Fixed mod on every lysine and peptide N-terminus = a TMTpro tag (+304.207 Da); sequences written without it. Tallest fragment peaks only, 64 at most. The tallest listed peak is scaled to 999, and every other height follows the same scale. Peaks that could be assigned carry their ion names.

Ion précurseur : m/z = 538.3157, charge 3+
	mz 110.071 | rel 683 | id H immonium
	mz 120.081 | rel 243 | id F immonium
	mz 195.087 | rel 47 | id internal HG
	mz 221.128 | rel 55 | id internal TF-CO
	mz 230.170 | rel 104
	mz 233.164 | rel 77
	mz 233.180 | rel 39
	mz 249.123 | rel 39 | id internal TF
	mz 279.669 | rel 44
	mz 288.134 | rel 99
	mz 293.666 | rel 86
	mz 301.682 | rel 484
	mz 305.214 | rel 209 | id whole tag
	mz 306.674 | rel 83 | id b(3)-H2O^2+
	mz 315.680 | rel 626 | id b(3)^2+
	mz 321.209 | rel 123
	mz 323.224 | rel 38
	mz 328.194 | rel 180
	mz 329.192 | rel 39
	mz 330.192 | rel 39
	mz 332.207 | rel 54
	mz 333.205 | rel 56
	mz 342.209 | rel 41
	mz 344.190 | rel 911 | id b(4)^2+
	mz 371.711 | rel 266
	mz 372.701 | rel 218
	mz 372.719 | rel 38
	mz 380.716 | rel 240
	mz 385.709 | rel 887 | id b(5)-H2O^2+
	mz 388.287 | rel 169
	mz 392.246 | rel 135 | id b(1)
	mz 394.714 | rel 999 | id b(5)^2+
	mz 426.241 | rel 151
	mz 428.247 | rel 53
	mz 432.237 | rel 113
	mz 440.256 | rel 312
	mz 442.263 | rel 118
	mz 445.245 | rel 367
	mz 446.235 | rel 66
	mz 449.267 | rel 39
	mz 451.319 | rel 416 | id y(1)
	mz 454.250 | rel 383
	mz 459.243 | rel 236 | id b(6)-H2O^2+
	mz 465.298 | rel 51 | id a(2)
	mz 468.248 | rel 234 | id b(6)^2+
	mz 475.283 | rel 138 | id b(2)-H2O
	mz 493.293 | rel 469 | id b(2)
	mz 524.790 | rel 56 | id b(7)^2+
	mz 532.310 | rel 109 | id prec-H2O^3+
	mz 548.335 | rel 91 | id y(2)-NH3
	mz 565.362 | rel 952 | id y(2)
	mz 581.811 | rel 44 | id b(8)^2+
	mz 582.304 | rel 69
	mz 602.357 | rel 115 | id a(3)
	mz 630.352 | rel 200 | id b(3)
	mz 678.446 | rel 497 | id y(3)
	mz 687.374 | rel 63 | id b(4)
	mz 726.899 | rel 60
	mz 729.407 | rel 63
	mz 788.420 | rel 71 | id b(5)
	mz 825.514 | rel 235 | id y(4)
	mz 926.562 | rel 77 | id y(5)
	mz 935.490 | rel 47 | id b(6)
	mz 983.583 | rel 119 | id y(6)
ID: STHGTFLNK (almost certain)
Modified residues: only the fixed ones
Chemical formula: C60[13C]14H119N15[15N]4O20
Calculated monoisotopic mass: 1611.9230 Da
Explained intensity: 68%
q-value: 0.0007
Source protein: Kanadaptin (SLC4A1AP, Q9BWU0)
Location: 184-192
Observed mass: 1611.925 Da
Stretches of unproven order: none

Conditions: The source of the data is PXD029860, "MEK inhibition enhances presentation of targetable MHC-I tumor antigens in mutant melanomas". Sample: Homo sapiens. MHC-I peptide immunoprecipitation from melanoma cell lines treated with MEK inhibitors (binimetinib or trametinib), multiplexed quantitative LC-MS/MS on Orbitrap Q Exactive HF-X or Orbitrap Exploris 480. Sample details: strain: SK-MEL-28; material: melanoma cells. Protease: trypsin. Tandem mass spectra were obtained on Orbitrap Exploris 480 by means of HCD fragmentation.